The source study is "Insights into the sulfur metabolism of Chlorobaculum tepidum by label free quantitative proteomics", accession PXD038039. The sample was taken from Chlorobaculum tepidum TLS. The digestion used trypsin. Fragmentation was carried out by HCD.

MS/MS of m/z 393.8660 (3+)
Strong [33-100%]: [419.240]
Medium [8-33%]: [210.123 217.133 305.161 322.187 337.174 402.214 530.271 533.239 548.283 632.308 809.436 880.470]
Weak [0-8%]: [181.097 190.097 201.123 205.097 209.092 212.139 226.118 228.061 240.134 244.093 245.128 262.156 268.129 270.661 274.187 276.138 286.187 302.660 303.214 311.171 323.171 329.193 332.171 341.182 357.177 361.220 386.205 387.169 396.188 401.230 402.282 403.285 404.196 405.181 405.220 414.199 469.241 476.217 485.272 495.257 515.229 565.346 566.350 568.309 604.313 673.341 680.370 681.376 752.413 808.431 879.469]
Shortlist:
1) M[Oxidation]KEAGVEPFR | 0.99
Mods: oxidation on M1 | Calculated monoisotopic mass: 1178.5754 Da | Precursor error: +0.7 ppm | Intensity explained: 61% | Bond coverage: 7 of 9 | Protein: NAD-dependent epimerase/dehydratase domain-containing protein (CT0189, Q8KFY1) | Organism: Chlorobaculum tepidum | Order taken from the database: M1-K2, F9-R10
Fragment assignments:
y3^2 210.12
b2-CH4SO 212.14
PF-CO internal 217.13
PF internal 245.13
b2 276.14
y2-NH3 305.16
y2 322.19
b3-CH4SO 341.18
EAGV internal 357.18
KEAG internal 386.21
b3-H2O 387.17
y3-H2O 401.23
y3-NH3 402.21
b3 405.18
y3 419.24
b5-CH4SO 469.24
b4 476.22
b5-H2O 515.23
y4-H2O 530.27
b5 533.24
y4 548.28
b6-CH4SO 568.31
a6 604.31
b6 632.31
Apparently also in the isolation window: SIPAGADYVKR/3 at m/z 392.88, with b2 201.12, y2 303.21, y3 402.28, y4 565.35, y5 680.37, y7 808.43, y8 879.47